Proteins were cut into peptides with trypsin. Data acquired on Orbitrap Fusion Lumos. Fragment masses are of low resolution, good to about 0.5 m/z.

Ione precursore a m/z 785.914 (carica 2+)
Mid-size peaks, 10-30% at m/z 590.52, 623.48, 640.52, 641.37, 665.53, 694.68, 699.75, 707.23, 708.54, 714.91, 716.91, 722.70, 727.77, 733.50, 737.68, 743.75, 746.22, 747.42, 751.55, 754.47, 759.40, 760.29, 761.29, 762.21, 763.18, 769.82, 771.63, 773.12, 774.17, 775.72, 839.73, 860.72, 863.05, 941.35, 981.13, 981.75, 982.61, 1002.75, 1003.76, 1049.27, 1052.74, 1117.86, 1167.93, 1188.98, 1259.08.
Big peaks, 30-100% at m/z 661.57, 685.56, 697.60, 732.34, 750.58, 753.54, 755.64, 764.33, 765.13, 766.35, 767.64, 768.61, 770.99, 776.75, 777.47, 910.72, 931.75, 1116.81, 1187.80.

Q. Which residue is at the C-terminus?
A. Lysine (K)

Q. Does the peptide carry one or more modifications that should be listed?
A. No modifications to list.

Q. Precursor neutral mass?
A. The neutral mass is 1569.813 Da, from (m/z − 1.00728) × 2.

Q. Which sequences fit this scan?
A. AAVAAANAAQAAADSVAK - high

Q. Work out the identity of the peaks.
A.
590.52,y(6)
661.57,y(7)
860.72,y(9)
931.75,y(10)
1002.75,y(11)
1116.81,y(12)
1187.80,y(13)
665.53,y(15) 2+
750.58,y(17) 2+
640.52,b(8)
839.73,b(10)
910.72,b(11)
981.75,b(12)
1052.74,b(13)
623.48,b(8)-NH3
1003.76,y(11) iso1
1117.86,y(12) iso1
1188.98,y(13) iso1